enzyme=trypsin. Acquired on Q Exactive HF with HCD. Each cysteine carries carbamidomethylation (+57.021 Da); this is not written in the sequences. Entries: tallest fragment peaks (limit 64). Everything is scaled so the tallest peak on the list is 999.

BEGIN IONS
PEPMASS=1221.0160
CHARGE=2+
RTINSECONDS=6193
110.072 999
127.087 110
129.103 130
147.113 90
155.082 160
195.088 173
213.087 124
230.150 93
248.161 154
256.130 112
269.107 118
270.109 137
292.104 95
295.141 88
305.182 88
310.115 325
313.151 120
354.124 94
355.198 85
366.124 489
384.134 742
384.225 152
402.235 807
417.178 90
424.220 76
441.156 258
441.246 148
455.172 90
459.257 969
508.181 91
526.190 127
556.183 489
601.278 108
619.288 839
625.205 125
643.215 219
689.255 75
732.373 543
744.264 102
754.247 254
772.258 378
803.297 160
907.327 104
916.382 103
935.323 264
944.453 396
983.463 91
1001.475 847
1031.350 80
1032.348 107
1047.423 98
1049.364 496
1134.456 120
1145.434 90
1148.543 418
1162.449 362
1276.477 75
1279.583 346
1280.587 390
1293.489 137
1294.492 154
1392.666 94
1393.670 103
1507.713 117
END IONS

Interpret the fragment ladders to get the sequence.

Precursor (2+) at m/z 1221.0160: neutral mass 2440.017 Da.

y series, read from the C-terminus, starting from water plus a proton (19.018):
y1 147.113: +128.095 = K
y2 248.161: +101.048 = T
y3 305.182: +57.021 = G
y4 402.235: +97.053 = P
y5 459.257: +57.022 = G
y6 619.288: +160.031 = C(+57.02)
y7 732.373: +113.085 = L/I
y9 944.453: +212.080 = a mass that would fit D + P
y10 1001.475: +57.022 = G
y11 1148.543: +147.068 = F
y12 1279.583: +131.040 = M
y13 1392.666: +113.083 = L/I
From the last y ion up to MH+: 1048.36 = unidentified residues

Start at 1.007 (a proton) and follow the b series from the N-terminus:
b 384.134: +383.127 = unidentified residues
b 441.156: +57.022 = G
b 556.183: +115.027 = D
b 643.215: +87.032 = S
b 772.258: +129.043 = E
b 935.323: +163.065 = Y
b 1049.364: +114.041 = N
b 1162.449: +113.085 = L/I
b 1293.489: +131.040 = M

Result: <383.127>GDSEYNLMFG<212.080>LCGPGTK, incomplete where a mass is shown. Each L may be isoleucine.

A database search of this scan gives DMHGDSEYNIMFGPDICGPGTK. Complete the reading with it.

383.127: DMH, 383.126 by calculation
212.080: PD, 212.080 by calculation
The peptide's calculated mass is 2440.013 Da.

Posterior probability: 99%
Fragment annotation:
110.072	Imm-H
127.087	int(GP-CO)
129.103	y1-H2O
147.113	y1
155.082	int(GP)
195.088	int(HG)
213.087	int(PD)
230.150	y2-H2O
248.161	y2
256.130	int(PGT)
269.107	int(MH)
270.109	int(GPD)
305.182	y3
310.115	int(HGD)
313.151	int(GPGT)
366.124	b3-H2O
384.134	b3
384.225	y4-H2O
402.235	y4
417.178	int(FGPD)
441.156	b4
441.246	y5-H2O
459.257	y5
556.183	b5
601.278	y6-H2O
619.288	y6
625.205	b6-H2O
643.215	b6
732.373	y7
744.264	a7
754.247	b7-H2O
772.258	b7
907.327	a8
935.323	b8
944.453	y9
983.463	y10-H2O
1001.475	y10
1031.350	b9-H2O
1049.364	b9
1134.456	a10
1148.543	y11
1162.449	b10
1279.583	y12
1280.587	y12 M+1
1293.489	b11
1294.492	b11 M+1
1392.666	y13
1393.670	y13 M+1